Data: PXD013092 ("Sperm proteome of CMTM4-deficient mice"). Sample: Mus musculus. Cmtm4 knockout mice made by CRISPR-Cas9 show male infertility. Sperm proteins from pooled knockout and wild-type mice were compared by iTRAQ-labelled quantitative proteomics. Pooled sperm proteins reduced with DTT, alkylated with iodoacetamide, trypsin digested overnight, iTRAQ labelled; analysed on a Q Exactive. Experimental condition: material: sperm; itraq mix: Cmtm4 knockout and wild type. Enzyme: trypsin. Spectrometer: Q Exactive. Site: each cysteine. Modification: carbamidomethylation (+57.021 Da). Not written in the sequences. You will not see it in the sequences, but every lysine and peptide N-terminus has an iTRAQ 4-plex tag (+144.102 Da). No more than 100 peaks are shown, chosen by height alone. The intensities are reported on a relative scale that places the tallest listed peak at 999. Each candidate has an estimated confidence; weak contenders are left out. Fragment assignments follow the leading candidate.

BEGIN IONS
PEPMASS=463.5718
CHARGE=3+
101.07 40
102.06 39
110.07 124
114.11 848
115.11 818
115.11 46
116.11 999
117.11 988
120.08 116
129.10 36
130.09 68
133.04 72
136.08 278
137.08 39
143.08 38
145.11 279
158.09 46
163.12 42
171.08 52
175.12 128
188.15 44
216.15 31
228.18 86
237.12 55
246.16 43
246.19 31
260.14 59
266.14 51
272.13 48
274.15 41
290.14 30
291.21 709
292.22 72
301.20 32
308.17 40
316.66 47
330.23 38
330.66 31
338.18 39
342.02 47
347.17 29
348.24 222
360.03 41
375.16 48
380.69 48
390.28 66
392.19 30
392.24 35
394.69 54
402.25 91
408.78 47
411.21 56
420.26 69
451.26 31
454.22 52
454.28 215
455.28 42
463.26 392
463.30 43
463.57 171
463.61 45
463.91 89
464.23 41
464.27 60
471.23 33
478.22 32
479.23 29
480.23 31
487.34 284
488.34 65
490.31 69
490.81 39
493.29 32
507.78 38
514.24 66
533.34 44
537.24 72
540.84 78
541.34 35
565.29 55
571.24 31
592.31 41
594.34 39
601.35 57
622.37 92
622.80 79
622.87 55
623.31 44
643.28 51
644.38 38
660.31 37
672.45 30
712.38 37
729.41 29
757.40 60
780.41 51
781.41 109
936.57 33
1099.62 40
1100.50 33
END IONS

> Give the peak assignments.
291.21: y1 +K
454.28: y2 +Y
601.35: y3 +F
729.41: y4 +Q
507.78: y6++ +RE
565.29: y7++ +D
260.14: b1 +D
375.16: b2 +D
266.14: b3++ +R
660.31: b4 +E
330.66: b4++
394.69: b5++ +Q
712.38: y4-NH3
514.24: b3-NH3
643.28: b4-NH3
347.17: a2
463.57: parent+++
101.07: immonium Q
102.06: immonium E
120.08: immonium F
136.08: immonium Y
145.11: intact tag
114.11: reporter ion
115.11: reporter ion
115.11: reporter ion
116.11: reporter ion
117.11: reporter ion
137.08: immonium Y isotope
292.22: y1 isotope
455.28: y2 isotope
463.91: parent+++ isotope

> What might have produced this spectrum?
{"DDREQFYK": "very high, 99%"}

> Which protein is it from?
Ubiquitin-conjugating enzyme E2 G2 (Ube2g2, P60605), residues 146 to 153.

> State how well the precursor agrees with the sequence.
With a calculated m/z of 463.5731, the error comes to -2.9 ppm.

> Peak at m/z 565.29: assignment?
The peak at m/z 565.29 is assigned to y7++, which represents the last 7 residues (DREQFYK), charge 2+.